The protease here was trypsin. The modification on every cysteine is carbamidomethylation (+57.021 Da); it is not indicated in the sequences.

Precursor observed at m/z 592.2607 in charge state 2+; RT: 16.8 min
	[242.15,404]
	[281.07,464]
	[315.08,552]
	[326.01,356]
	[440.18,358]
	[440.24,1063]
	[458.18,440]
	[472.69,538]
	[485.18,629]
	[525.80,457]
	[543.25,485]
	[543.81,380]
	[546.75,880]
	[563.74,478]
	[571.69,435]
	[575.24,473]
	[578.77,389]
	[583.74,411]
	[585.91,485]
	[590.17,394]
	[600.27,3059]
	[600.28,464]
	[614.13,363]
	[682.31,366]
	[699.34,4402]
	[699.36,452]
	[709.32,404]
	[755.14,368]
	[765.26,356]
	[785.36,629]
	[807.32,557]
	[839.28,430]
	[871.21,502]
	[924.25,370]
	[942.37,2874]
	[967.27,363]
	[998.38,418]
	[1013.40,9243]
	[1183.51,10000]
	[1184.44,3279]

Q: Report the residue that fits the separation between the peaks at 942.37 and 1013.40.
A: gap=71.03; residue=alanine (A); residue mass=71.04

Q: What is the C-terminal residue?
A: R, that is, arginine.

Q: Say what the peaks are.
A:
242.15	b3
315.08	internal AY(+79.97)
440.24	y3
485.18	b4
563.74	y8^2+
583.74	precursor-NH3^2+
600.27	y4
682.31	y5-NH3
699.34	y5
942.37	y6
1013.40	y7
1183.51	precursor

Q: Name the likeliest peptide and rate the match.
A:
#1 GLAY(+79.97)VCHQR, 0.99

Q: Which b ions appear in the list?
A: b3 and b4.

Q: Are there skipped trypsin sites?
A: No, none.

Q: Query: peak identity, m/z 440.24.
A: Identity of m/z 440.24: y3 - the last 3 residues (HQR), charge 1+.